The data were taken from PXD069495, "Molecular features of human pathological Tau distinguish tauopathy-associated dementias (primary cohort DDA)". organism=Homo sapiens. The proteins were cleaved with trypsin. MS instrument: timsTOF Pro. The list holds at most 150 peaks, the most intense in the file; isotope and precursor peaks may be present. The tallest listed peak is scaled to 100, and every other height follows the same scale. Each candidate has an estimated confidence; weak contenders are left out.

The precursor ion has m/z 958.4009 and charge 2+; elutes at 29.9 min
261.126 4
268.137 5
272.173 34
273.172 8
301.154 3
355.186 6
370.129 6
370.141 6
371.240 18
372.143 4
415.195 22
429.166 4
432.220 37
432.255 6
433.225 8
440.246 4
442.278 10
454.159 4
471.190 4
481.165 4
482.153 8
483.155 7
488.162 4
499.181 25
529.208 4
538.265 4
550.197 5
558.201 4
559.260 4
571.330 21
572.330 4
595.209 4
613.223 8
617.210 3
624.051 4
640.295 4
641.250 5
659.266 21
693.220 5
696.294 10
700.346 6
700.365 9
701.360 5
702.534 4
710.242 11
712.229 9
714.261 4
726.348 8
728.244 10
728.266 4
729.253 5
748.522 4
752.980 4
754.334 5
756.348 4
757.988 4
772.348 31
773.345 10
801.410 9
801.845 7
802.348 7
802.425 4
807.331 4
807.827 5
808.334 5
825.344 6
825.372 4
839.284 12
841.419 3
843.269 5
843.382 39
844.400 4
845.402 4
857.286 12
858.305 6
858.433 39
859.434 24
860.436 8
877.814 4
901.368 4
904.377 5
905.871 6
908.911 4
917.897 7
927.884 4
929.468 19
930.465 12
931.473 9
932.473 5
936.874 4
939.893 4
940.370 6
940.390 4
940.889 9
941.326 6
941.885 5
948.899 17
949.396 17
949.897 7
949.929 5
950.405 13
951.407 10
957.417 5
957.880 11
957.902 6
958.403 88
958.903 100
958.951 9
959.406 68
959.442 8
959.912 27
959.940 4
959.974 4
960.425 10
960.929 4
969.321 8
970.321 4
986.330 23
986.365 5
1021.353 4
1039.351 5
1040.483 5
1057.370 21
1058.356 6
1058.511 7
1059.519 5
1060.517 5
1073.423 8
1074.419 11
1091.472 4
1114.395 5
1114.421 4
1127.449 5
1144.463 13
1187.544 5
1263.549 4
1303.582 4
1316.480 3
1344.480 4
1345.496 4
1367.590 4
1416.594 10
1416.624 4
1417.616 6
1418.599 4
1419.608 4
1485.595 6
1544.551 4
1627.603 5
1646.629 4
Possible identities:
1. EREDEIATM[Oxidation]EC[Trioxidation]INNGK: 0.35
2. another sequence or form: 0.65
Observed mass: 1914.787 Da
Fragment ions:
ion	m/z
p^2+i	958.903
p^2	958.403
p^2+2i	959.406
b7	843.382
y4	432.220
b6	772.348
p^2+3i	959.912
b3	415.195
b5	659.266
y10	1144.463
y6	696.294
b6+i	773.345
y4+i	433.225
y9	1073.423
y7	825.344
b6-18	754.334
b2-18	268.137
b5-18	641.250
y10-17	1127.449
b7-18	825.372
b9	1091.472
y7-18	807.331
y3-17	301.154